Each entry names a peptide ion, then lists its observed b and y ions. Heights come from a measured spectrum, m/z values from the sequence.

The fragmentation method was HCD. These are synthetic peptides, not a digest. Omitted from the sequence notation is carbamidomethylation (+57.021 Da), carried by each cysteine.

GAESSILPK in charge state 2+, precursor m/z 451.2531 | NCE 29
m=129.066 h=536 "b2"
m=147.113 h=80 "y1"
m=244.166 h=1000 "y2"
m=258.108 h=155 "b3"
m=279.186 h=14 "y5(2+)"
m=345.140 h=20 "b4"
m=357.250 h=328 "y3"
m=422.742 h=4 "y8(2+)"
m=432.173 h=5 "b5"
m=470.334 h=61 "y4"
m=545.257 h=11 "b6"
m=557.366 h=197 "y5"
m=644.398 h=602 "y6"
m=773.440 h=492 "y7"

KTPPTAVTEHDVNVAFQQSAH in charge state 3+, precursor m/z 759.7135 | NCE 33
m=156.077 h=1000 "y1"
m=227.114 h=244 "y2"
m=230.150 h=157 "b2"
m=314.146 h=287 "y3"
m=327.203 h=25 "b3"
m=359.169 h=22 "y6(2+)"
m=442.204 h=153 "y4"
m=531.783 h=16 "b10(2+)"
m=570.263 h=118 "y5"
m=589.296 h=82 "b11(2+)"
m=638.830 h=17 "b12(2+)"
m=676.821 h=38 "y12(2+)"
m=695.852 h=56 "b13(2+)"
m=717.331 h=258 "y6"
m=745.386 h=29 "b14(2+)"
m=780.904 h=22 "b15(2+)"
m=788.369 h=353 "y7"
m=791.866 h=19 "y14(2+)"
m=841.400 h=24 "y15(2+)"
m=876.919 h=25 "y16(2+)"
m=887.437 h=99 "y8"
m=925.499 h=22 "b9"
m=927.442 h=37 "y17(2+)"
m=975.969 h=94 "y18(2+)"
m=1001.480 h=144 "y9"
m=1024.495 h=122 "y19(2+)"
m=1026.013 h=30 "b19(2+)"
m=1075.019 h=12 "y20(2+)"
m=1100.548 h=44 "y10"
m=1215.575 h=40 "y11"
m=1352.634 h=23 "y12"

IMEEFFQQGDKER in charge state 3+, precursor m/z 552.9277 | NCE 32
m=175.119 h=219 "y1"
m=245.132 h=277 "b2"
m=304.162 h=83 "y2"
m=366.685 h=29 "y6(2+)"
m=374.174 h=56 "b3"
m=430.715 h=103 "y7(2+)"
m=432.257 h=331 "y3"
m=504.249 h=356 "y8(2+)"
m=547.283 h=67 "y4"
m=577.783 h=642 "y9(2+)"
m=604.305 h=539 "y5"
m=642.304 h=374 "y10(2+)"
m=706.826 h=1000 "y11(2+)"
m=732.363 h=596 "y6"
m=772.346 h=675 "y12(2+)"
m=860.422 h=495 "y7"
m=1007.490 h=449 "y8"
m=1154.559 h=225 "y9"
m=1283.601 h=61 "y10"
m=1412.644 h=23 "y11"

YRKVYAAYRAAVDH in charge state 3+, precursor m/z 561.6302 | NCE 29
m=156.077 h=533 "y1"
m=271.104 h=110 "y2"
m=274.171 h=4 "b4(2+)"
m=320.172 h=27 "b2"
m=355.703 h=4 "b5(2+)"
m=370.172 h=15 "y3"
m=391.221 h=12 "b6(2+)"
m=416.209 h=6 "y7(2+)"
m=426.740 h=11 "b7(2+)"
m=441.209 h=7 "y4"
m=448.267 h=10 "b3"
m=451.728 h=5 "y8(2+)"
m=487.246 h=4 "y9(2+)"
m=508.272 h=5 "b8(2+)"
m=512.246 h=21 "y5"
m=568.778 h=18 "y10(2+)"
m=586.322 h=34 "b9(2+)"
m=618.312 h=14 "y11(2+)"
m=621.841 h=12 "b10(2+)"
m=657.359 h=59 "b11(2+)"
m=682.359 h=46 "y12(2+)"
m=706.893 h=131 "b12(2+)"
m=764.407 h=1000 "b13(2+)"
m=781.436 h=8 "b6"
m=831.411 h=8 "y7"
m=852.473 h=10 "b7"
m=902.448 h=7 "y8"
m=973.485 h=6 "y9"
m=1015.536 h=4 "b8"

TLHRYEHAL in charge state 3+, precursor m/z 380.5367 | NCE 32
m=132.102 h=940 "y1"
m=203.139 h=518 "y2"
m=215.139 h=183 "b2"
m=254.653 h=19 "b4(2+)"
m=336.185 h=86 "b5(2+)"
m=340.198 h=137 "y3"
m=352.198 h=80 "b3"
m=394.706 h=53 "y6(2+)"
m=400.706 h=170 "b6(2+)"
m=463.236 h=1000 "y7(2+)"
m=469.236 h=245 "b7(2+)"
m=469.241 h=245 "y4"
m=504.754 h=32 "b8(2+)"
m=508.299 h=125 "b4"
m=519.778 h=215 "y8(2+)"
m=632.304 h=61 "y5"
m=671.362 h=225 "b5"
m=788.405 h=179 "y6"
m=800.405 h=728 "b6"
m=925.464 h=75 "y7"

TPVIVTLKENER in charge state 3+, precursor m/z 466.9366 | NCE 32
m=175.119 h=182 "y1"
m=199.108 h=228 "b2"
m=298.176 h=158 "b3"
m=304.162 h=39 "y2"
m=338.175 h=210 "y5(2+)"
m=394.717 h=138 "y6(2+)"
m=411.260 h=78 "b4"
m=418.204 h=219 "y3"
m=445.241 h=579 "y7(2+)"
m=494.775 h=752 "y8(2+)"
m=510.329 h=84 "b5"
m=547.247 h=749 "y4"
m=551.317 h=943 "y9(2+)"
m=600.851 h=664 "y10(2+)"
m=649.377 h=176 "y11(2+)"
m=675.342 h=804 "y5"
m=788.426 h=381 "y6"
m=889.474 h=1000 "y7"
m=988.542 h=572 "y8"
m=1101.626 h=144 "y9"